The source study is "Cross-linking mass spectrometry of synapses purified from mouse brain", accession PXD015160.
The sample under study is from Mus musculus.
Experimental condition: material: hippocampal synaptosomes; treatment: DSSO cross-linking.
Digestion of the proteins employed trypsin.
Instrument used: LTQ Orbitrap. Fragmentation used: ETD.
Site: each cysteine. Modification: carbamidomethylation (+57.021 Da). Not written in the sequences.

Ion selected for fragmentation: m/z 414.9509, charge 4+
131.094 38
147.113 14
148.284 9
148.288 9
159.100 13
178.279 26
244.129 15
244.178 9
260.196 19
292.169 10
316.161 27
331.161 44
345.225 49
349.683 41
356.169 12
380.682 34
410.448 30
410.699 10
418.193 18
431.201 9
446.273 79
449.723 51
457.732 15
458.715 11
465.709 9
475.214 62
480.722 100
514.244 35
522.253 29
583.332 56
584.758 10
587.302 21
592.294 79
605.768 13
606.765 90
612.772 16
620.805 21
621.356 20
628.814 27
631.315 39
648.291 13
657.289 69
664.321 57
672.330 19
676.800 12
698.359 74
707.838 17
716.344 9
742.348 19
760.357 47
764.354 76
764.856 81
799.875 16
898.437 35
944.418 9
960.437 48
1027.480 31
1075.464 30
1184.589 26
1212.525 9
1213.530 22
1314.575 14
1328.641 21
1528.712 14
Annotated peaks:
147.113,y1 +K
260.196,y2 +I
131.094,z1 +K
244.178,z2 +I
345.225,z3 +T
446.273,z4 +T
583.332,z5 +H
292.169,z5++
698.359,z6 +D
349.683,z6++
898.437,z8 +AE
449.723,z8++
1027.480,z9 +E
514.244,z9++
592.294,z10++ +R
620.805,z11++ +G
664.321,z12++ +S
707.838,z13++ +S
244.129,c2 +EP
331.161,c3 +S
418.193,c4 +S
475.214,c5 +G
631.315,c6 +R
316.161,c6++
760.357,c7 +E
380.682,c7++
960.437,c9 +AE
480.722,c9++
1075.464,c10 +D
1212.525,c11 +H
606.765,c11++
657.289,c12++ +T
764.354,c14++ +TI
1184.589,z10+H
1328.641,z12+H
764.856,c14++ isotope
Sequence: EPSSGREAEDHTTIK
Chance of being right: 99%
Next best: nothing close
PTMs: none
Monoisotopic mass: 1655.7751 Da
Precursor mass error: -0.4 ppm
From protein: Kin of IRRE-like protein 3 (Kirrel3, Q8BR86)